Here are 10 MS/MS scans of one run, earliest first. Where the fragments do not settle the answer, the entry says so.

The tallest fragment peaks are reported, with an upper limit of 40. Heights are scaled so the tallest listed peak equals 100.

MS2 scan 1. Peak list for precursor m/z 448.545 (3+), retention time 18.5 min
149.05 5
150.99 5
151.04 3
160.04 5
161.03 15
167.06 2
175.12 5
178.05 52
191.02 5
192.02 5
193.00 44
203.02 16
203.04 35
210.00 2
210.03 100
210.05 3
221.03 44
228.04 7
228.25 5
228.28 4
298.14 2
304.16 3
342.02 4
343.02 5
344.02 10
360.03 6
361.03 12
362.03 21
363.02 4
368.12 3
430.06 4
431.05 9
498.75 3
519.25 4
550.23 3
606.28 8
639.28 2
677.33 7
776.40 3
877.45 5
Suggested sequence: VDDHTVASSQER
Est. probability: 0.90
Other possibilities: none
Calculated monoisotopic mass: 1342.6113 Da
Precursor neutral mass: 1342.613 Da
Residues the ladder does not order: V1-H4, S9-Q10
Assignments: 606.28 y5; 677.33 y6; 175.12 y1; 877.45 y8; 519.25 y4; 550.23 b5-H2O; 304.16 y2; 776.40 y7; 498.75 y9-H2O++

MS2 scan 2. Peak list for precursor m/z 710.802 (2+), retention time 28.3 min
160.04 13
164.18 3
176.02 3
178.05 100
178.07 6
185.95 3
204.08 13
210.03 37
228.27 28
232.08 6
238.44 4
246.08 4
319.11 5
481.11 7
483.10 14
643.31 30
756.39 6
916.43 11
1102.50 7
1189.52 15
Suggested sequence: C[Carbamidomethyl]ASGEC[Carbamidomethyl]LPENQR
Est. probability: 0.90
Other possibilities: none
Calculated monoisotopic mass: 1419.5871 Da
Precursor neutral mass: 1419.589 Da
Residues the ladder does not order: C1-A2, G4-E5, P8-R12
Assignments: 643.31 y5; 1189.52 y10; 204.08 a2; 916.43 y7; 1102.50 y9; 232.08 b2; 756.39 y6; 319.11 b3

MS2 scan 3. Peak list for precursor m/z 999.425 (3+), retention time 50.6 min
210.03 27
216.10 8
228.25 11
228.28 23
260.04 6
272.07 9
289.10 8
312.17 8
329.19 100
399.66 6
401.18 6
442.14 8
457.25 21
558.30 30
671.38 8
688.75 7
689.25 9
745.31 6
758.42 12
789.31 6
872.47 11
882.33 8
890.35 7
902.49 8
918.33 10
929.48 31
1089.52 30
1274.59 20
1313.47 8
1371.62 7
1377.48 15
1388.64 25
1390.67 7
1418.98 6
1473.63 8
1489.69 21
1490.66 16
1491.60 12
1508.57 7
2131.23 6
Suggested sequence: QC[Carbamidomethyl]STPYHDEM[Oxidation]EITNGQC[Carbamidomethyl]GNSLTQPGR
Est. probability: 0.98
Other possibilities: none
Calculated monoisotopic mass: 2995.2495 Da
Precursor neutral mass: 2995.253 Da
Residues the ladder does not order: Q1-C2, S3-I12, P24-R26
Assignments: 329.19 y3; 929.48 y9; 1089.52 y10; 558.30 y5; 1388.64 y13; 457.25 y4; 1489.69 y14; 1274.59 y12; 1377.48 b11-NH3; 758.42 y7; 872.47 y8; 689.25 b11-NH3++; 272.07 b2-NH3; 312.17 y3-NH3; 216.10 internal TN; 289.10 b2; 671.38 y6; 890.35 b15++; 1371.62 y13-NH3; 688.75 b11-H2O++; 401.18 internal TNGQ

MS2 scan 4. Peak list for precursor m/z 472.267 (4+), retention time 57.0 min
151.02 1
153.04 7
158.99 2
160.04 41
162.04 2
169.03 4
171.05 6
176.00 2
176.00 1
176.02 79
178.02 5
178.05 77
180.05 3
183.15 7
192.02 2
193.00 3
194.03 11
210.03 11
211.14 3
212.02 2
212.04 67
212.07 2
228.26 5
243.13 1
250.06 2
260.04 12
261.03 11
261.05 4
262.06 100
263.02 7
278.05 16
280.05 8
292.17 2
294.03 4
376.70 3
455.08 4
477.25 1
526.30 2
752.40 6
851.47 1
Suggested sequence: YKPILEYKVPEHIEK
Est. probability: 0.90
Other possibilities: none
Calculated monoisotopic mass: 1885.0349 Da
Precursor neutral mass: 1885.039 Da
Residues the ladder does not order: Y1-K2, P3-K8, P10-E11, H12-K15
Assignments: 752.40 y6; 376.70 y6++; 526.30 y4; 292.17 b2; 851.47 y7

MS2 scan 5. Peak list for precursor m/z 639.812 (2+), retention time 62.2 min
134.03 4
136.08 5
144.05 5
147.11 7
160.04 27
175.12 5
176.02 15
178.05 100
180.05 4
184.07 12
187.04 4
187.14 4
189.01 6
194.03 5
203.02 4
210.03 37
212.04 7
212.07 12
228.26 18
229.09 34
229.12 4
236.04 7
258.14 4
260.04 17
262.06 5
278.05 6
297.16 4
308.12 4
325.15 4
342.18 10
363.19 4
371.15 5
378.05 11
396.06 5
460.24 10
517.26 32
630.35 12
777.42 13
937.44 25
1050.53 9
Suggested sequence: NNIC[Carbamidomethyl]FIGPSEK
Est. probability: 0.99
Other possibilities: none
Calculated monoisotopic mass: 1277.6074 Da
Precursor neutral mass: 1277.609 Da
Residues the ladder does not order: S9-E10
Assignments: 229.09 b2; 517.26 y5; 937.44 y8; 777.42 y7; 212.07 b2-NH3; 630.35 y6; 460.24 y4; 342.18 b3; 1050.53 y9; 147.11 y1; 371.15 internal GPSE; 325.15 b3-NH3; 363.19 y3; 258.14 y2-H2O

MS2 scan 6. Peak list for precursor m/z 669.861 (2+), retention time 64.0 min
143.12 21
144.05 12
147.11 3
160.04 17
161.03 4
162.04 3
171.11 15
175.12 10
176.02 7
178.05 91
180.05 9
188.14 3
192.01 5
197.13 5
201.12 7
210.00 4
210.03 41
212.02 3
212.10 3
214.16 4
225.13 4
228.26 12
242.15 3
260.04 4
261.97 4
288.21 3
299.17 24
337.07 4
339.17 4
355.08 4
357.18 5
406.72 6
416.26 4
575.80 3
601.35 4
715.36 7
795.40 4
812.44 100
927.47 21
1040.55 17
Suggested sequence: GLQLDPNNAQLR
Est. probability: 0.99
Other possibilities: none
Calculated monoisotopic mass: 1337.7052 Da
Precursor neutral mass: 1337.707 Da
Residues the ladder does not order: G1-L2, P6-N7, N8-A9
Assignments: 812.44 y7; 299.17 b3; 927.47 y8; 143.12 a2; 1040.55 y9; 171.11 b2; 175.12 y1; 406.72 y7++; 357.18 internal QLD; 214.16 internal LQ-CO; 416.26 y3; 601.35 y5; 575.80 y10-H2O++; 212.10 internal PN; 288.21 y2; 242.15 internal LQ

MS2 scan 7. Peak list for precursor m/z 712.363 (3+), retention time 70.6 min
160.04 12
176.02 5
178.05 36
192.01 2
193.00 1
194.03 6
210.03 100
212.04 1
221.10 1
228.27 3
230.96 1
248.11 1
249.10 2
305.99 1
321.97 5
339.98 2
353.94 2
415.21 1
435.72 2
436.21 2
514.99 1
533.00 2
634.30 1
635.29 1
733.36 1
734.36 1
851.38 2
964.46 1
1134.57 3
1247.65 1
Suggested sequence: QHGITDVHIGLIGYAEHM[Oxidation]K
Est. probability: 0.60
Other possibilities: none
Precursor neutral mass: 2134.067 Da
Assignments: 1134.57 y10; 249.10 b2-NH3; 851.38 y7; 436.21 b8-NH3++; 435.72 b8-H2O++; 964.46 y8; 1247.65 y11; 734.36 b7-NH3; 634.30 b6-H2O; 248.11 b2-H2O; 733.36 b7-H2O; 635.29 b6-NH3

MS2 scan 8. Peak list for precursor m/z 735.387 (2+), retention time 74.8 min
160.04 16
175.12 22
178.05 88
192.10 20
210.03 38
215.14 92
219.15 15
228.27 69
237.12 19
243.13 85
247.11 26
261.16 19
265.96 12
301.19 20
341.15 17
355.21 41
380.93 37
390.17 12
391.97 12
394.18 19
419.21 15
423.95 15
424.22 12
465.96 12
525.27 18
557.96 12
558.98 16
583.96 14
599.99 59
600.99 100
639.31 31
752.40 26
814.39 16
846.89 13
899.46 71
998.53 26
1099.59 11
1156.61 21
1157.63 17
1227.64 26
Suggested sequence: IEAGTVFINTYNK
Est. probability: 0.99
Other possibilities: none
Calculated monoisotopic mass: 1468.7562 Da
Precursor neutral mass: 1468.759 Da
Residues the ladder does not order: I1-E2, N12-K13
Assignments: 215.14 a2; 243.13 b2; 899.46 y7; 639.31 y5; 1227.64 y11; 998.53 y8; 752.40 y6; 1156.61 y10; 261.16 y2; 525.27 y4; 424.22 y3; 1099.59 y9

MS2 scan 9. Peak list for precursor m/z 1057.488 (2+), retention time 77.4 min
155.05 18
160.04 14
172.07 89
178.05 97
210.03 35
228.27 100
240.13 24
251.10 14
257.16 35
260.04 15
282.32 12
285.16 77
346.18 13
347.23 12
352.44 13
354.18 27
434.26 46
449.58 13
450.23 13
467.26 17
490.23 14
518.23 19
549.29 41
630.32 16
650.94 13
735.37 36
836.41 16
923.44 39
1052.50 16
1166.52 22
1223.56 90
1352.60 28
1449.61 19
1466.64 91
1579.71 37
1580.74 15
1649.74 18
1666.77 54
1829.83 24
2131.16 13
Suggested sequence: GNIYSINEGNESTWDSSIK
Est. probability: 0.99
Other possibilities: none
Calculated monoisotopic mass: 2112.9600 Da
Precursor neutral mass: 2112.961 Da
Residues the ladder does not order: G1-N2, S17-K19
Assignments: 1466.64 y13; 1223.56 y11; 172.07 b2; 285.16 b3; 1666.77 y15; 434.26 y4; 549.29 y5; 923.44 y8; 1579.71 y14; 735.37 y6; 257.16 a3; 1352.60 y12; 1829.83 y16; 1166.52 y10; 518.23 b5-NH3; 1449.61 y13-NH3; 155.05 b2-NH3; 1649.74 y15-NH3; 1052.50 y9; 630.32 b6-H2O; 836.41 y7; 251.10 internal YS; 347.23 y3

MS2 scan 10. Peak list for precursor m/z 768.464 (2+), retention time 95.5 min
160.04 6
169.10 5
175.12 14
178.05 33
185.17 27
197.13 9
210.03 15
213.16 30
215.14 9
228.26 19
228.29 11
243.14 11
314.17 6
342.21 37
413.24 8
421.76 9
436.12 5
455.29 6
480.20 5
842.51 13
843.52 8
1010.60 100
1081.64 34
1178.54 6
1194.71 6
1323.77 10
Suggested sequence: VIEIAPAPVLSATVR
Est. probability: 0.90
Other possibilities: none
Calculated monoisotopic mass: 1534.9083 Da
Precursor neutral mass: 1534.913 Da
Residues the ladder does not order: V1-I2, P6-A7, P8-V14
Assignments: 1010.60 y10; 342.21 b3; 1081.64 y11; 213.16 b2; 185.17 a2; 175.12 y1; 842.51 y8; 243.14 internal IE; 1323.77 y13; 197.13 internal PV; 421.76 y8++; 215.14 internal IE-CO; 413.24 y8-NH3++; 1194.71 y12; 455.29 b4; 314.17 internal EIA; 169.10 internal AP

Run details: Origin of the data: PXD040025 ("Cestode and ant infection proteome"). The sample material stems from Temnothorax nylanderi. The protease used was trypsin. Recorded with HCD fragmentation (instrument: Q Exactive HF).